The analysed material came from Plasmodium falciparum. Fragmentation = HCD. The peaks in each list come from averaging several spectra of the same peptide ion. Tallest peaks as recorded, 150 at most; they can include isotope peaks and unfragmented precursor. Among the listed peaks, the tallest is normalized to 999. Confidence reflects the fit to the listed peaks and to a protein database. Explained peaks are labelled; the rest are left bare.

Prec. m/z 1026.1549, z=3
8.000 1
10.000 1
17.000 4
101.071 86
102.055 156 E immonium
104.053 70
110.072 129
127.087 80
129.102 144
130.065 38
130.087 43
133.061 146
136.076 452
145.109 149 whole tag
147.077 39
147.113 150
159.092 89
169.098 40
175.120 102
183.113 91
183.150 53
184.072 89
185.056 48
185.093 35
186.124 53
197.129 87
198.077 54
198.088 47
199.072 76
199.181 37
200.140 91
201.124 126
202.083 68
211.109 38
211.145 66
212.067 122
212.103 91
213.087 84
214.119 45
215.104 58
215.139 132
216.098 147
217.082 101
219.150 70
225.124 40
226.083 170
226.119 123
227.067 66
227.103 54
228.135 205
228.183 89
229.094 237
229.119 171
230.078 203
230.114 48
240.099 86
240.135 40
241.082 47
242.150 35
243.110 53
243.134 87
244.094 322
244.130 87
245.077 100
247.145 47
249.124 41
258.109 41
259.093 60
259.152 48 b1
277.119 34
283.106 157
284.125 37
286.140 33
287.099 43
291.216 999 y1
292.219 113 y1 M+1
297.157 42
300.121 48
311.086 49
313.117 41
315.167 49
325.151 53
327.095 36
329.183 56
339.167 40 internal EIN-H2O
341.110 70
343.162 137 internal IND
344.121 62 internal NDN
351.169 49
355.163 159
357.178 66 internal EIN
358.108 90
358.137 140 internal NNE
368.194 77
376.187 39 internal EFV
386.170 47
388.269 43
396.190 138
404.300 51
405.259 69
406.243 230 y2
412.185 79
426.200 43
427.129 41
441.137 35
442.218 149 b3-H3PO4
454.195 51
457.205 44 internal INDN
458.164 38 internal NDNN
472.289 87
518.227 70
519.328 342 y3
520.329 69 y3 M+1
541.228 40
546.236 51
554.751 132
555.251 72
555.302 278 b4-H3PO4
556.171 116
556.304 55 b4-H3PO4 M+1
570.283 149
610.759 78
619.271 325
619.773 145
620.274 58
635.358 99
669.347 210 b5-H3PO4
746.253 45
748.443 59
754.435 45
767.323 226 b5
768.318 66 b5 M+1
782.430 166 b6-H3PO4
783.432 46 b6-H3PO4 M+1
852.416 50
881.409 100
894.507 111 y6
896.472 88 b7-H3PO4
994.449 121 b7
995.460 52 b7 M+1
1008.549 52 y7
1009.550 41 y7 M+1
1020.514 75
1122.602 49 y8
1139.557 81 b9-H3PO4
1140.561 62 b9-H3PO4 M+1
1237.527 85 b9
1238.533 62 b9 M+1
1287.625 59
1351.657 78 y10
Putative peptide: (+144.10)-NNS(+79.97)LNINNEFVEINDNNFIDLDK(+144.10)
Match probability: 99%
PTMs: an iTRAQ 4-plex tag on the N-terminus, phosphorylation on S3 and an iTRAQ 4-plex tag on K23
Elemental formula: C124[13C]6H203N34[15N]2O48P
Intensity explained: 33%
Order not fixed by the main ion series: N2-N5, I6-N7, N8-E9, F10-I13, N14-D15, F18-D20